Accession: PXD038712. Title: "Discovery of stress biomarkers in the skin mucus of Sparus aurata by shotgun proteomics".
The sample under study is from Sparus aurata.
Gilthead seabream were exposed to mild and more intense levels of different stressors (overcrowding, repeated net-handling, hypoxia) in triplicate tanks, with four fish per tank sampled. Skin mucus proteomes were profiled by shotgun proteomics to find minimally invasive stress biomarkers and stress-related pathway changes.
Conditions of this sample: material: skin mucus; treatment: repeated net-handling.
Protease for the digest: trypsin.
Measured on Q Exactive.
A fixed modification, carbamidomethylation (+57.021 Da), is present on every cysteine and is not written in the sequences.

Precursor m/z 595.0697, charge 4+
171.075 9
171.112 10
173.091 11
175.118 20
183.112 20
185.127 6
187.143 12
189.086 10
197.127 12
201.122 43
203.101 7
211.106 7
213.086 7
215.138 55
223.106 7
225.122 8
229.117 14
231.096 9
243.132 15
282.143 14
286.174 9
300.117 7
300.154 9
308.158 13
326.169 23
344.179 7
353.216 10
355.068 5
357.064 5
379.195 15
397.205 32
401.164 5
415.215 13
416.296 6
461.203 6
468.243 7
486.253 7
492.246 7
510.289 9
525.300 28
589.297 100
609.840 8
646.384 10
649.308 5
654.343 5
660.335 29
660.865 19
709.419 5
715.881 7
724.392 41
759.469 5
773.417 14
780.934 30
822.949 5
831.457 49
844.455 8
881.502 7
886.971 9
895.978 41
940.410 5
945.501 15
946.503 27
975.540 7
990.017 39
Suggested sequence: EVAVSTETLQTSRSEITEIKR
Posterior probability: 0.99
Modifications: none
Mass error: +0.0 ppm
Intensity explained: 53%
Bonds covered: 14 of 20
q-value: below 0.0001
Protein: Keratin, type I cytoskeletal 13-like (LOC115575999, A0A671WEC4)
Taxon: Sparus aurata
Neutral mass: 2376.250 Da
Ion assignments: y(1) +R at 175.118; y(3) +IK at 416.296; y(5) +TE at 646.384; y(6) +I at 759.469; y(8) +SE at 975.540; y(10)^2 +SR at 609.840; y(12)^2 +QT at 724.392; y(13)^2 +L at 780.934; y(14)^2 +T at 831.457; y(15)^2 +E at 895.978; y(16)^2 +T at 946.503; y(17)^2 +S at 990.017; b(2) +EV at 229.117; b(3) +A at 300.154; b(5) +VS at 486.253; y(12)-NH3^2 at 715.881; y(14)-NH3^2 at 822.949; y(15)-H2O^2 at 886.971; b(2)-H2O at 211.106; b(3)-H2O at 282.143; b(5)-H2O at 468.243; a(2) at 201.122; internal ST-H2O at 171.075; internal VA at 171.112; internal TL-CO at 187.143; internal ST at 189.086; internal TL-H2O at 197.127; internal TE-CO at 203.101; internal TE-H2O at 213.086; internal TL at 215.138; internal TE at 231.096
Looks chimeric with: EITALAPPTM(ox)K [z=2] - b(2) at 243.132; b(3) at 344.179; b(4) at 415.215; y(4) at 492.246; y(5) at 589.297; y(6) at 660.335; y(7) at 773.417; y(8) at 844.455; y(9) at 945.501